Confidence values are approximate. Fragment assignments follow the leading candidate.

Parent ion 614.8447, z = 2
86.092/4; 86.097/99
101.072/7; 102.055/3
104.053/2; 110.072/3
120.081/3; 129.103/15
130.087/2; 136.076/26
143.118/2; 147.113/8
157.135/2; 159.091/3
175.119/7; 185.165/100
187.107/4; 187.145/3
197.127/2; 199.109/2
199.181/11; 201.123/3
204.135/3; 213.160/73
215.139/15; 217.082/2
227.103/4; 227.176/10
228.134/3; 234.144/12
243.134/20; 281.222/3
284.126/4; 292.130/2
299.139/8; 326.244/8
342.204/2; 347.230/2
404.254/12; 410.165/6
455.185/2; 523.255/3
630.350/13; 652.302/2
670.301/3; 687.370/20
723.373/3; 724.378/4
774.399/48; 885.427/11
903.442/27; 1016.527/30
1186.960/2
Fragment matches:
mz,ion
86.097,imm(L/I)
102.055,imm(E)
129.103,y1-H2O
130.087,y1-NH3
147.113,y1
185.165,a2
199.109,internal PE-CO
199.181,internal LL-CO
201.123,internal LS
213.160,b2
215.139,internal LE-CO
217.082,internal ES
227.103,internal PE
227.176,internal LL
234.144,y2
243.134,internal LE
284.126,internal GPE
326.244,b3
347.230,y3
404.254,y4
630.350,y6
687.370,y7
774.399,y8
885.427,y9-H2O
903.442,y9
1016.527,y10
Ranked matches:
- VLLESGPEGLSK | 0.99
Modified residues: none; Matched intensity: 83%; Bonds covered: 9 of 11; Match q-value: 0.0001; From protein: Pyruvate carboxylase (PANT1444_LOCUS3709, A0A7S0HFK9); Species: Phaeocystis antarctica

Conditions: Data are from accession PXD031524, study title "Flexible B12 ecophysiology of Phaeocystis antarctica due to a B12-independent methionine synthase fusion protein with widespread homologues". Sample species: Phaeocystis antarctica. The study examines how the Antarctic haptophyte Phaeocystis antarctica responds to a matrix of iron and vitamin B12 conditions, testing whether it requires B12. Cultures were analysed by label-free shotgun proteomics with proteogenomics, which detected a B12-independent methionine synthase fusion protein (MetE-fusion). The sample was digested using trypsin. Spectra were acquired on Q Exactive.